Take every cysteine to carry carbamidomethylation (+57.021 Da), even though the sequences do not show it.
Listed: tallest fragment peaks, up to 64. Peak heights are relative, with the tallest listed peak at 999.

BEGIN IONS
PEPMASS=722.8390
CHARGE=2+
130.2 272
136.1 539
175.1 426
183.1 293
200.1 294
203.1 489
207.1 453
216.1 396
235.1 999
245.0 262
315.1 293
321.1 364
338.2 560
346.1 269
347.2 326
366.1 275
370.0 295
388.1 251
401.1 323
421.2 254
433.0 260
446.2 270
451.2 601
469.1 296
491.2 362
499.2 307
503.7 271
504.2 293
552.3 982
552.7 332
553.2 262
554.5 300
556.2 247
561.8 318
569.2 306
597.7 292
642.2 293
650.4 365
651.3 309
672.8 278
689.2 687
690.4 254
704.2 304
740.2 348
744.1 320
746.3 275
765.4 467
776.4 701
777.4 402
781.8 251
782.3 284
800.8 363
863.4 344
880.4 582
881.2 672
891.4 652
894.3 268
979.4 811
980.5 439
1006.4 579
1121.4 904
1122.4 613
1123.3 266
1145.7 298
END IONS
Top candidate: (-17.03)-QVIDDDSHTLYR
Est. probability: 99%
PTMs: cyclisation to pyroglutamate on the N-terminus
Calculated mass: 1443.6630 Da
Precursor mass error: +0.3 ppm
Cleavages seen: 9 of 11
Species: Trichodesmium erythraeum
Stretches of unproven order: Q1-I3
Peak annotations: 136.1 = immonium Y; 175.1 = y1; 183.1 = a2; 338.2 = y2; 421.2 = b4-H2O; 446.2 = y7^2+; 451.2 = y3; 503.7 = y8^2+; 552.3 = y4; 689.2 = y5; 690.4 = y5 M+1; 776.4 = y6; 777.4 = y6 M+1; 891.4 = y7; 1006.4 = y8; 1121.4 = y9; 1122.4 = y9 M+1

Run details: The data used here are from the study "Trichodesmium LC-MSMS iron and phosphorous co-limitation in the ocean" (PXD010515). Species sampled: Trichodesmium erythraeum IMS101. The sample: strain: IMS101. Digestion enzyme: trypsin. Measurements were performed with Orbitrap Fusion as the instrument. The fragment scans are low resolution (about ±0.5 m/z).